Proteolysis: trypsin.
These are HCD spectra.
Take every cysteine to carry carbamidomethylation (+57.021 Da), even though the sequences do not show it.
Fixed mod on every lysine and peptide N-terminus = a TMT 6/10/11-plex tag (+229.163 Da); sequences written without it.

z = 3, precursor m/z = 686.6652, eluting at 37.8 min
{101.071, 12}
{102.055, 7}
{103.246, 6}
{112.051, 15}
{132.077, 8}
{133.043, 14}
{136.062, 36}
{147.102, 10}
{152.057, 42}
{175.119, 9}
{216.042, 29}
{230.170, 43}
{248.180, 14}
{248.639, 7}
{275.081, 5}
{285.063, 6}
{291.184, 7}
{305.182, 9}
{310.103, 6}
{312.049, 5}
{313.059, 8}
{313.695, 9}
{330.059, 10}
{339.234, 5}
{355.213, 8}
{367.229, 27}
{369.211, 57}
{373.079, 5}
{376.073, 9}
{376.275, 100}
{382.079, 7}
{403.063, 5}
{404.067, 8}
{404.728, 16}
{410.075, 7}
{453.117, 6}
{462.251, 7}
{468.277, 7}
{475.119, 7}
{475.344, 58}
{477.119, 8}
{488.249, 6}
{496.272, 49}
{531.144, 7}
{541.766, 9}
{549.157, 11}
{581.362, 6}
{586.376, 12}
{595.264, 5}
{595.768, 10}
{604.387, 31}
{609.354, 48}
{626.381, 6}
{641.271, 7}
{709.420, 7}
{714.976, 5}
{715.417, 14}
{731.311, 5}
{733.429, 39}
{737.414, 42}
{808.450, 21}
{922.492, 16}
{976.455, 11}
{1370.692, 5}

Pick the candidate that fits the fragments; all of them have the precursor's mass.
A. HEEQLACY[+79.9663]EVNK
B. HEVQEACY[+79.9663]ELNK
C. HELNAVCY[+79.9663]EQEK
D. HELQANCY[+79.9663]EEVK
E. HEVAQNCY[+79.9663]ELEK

The answer is D. b and y ions with a match: 4 for A, 6 for B, 6 for C, 16 for D and 4 for E.

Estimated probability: 0.99
Ions assigned: 376.28 y1; 475.34 y2; 369.21 b4++; 496.27 b2; 609.35 b3; 230.17 intact tag; 737.41 b4; 733.43 y4; 604.39 y3; 216.04 imm Y(ph); 367.23 b1; 808.45 b5; 922.49 b6; 404.73 b5++; 715.42 y4-H2O; 133.04 imm C(cam); 586.38 y3-H2O; 101.07 imm Q; 976.46 y5; 541.77 b7++; 305.18 b3++; 376.07 internal CY[+79.9663]-CO; 404.07 internal CY[+79.9663]; 709.42 a4; 248.64 b2++; 468.28 a2; 102.06 imm E; 581.36 a3; 275.08 internal NC; 339.23 a1; 373.08 internal Y[+79.9663]E